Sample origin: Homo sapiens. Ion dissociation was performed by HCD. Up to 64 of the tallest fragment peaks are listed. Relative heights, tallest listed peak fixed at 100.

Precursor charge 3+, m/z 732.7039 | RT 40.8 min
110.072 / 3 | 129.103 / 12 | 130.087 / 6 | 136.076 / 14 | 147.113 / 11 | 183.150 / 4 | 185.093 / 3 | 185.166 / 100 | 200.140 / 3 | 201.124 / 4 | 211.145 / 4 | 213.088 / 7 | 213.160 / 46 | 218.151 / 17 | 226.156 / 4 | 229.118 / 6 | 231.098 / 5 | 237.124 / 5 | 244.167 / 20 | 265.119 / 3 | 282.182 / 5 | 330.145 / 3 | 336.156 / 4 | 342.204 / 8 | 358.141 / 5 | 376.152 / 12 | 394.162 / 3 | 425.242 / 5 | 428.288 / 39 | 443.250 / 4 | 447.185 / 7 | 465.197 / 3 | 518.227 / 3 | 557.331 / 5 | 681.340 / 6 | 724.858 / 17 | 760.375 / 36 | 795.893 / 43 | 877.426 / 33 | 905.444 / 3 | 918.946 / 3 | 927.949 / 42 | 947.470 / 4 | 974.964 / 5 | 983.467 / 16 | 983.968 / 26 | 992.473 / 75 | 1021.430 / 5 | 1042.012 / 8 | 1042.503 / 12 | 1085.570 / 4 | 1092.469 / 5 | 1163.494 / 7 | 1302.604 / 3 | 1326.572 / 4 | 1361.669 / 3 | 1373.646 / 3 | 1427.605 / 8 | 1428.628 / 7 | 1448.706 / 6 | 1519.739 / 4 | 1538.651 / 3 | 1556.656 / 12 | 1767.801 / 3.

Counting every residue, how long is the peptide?
19 residues.

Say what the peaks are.
129.103	y1-H2O
130.087	y1-NH3
136.076	immonium Y
147.113	y1
183.150	int. PL-CO
185.166	a2
200.140	y2-H2O
201.124	y2-NH3
211.145	int. PL
213.088	int. ET-H2O
213.160	b2
218.151	y2
229.118	int. VE
231.098	int. ET
237.124	int. TY-CO
265.119	int. TY
282.182	int. PLA
336.156	int. TYA
342.204	b3
376.152	int. ETY-H2O
394.162	int. ETY
425.242	b4-H2O
428.288	y4
443.250	b4
465.197	int. ETYA
557.331	y5
681.340	y11^2
724.858	y12^2
760.375	y13^2
795.893	y14^2
877.426	y15^2
918.946	y16-H2O^2
927.949	y16^2
983.467	y17-H2O^2
983.968	y17-H2O^2 M+1
992.473	y17^2
1042.012	y18^2
1085.570	y9
1361.669	y11
1448.706	y12
1519.739	y13

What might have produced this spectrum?
LVETYAASFEERNEEPLAK (prob. 99%)

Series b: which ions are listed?
b2, b3 and b4.

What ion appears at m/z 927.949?
m/z 927.949 corresponds to y16^2, i.e. the last 16 residues (TYAASFEERNEEPLAK), charge 2+.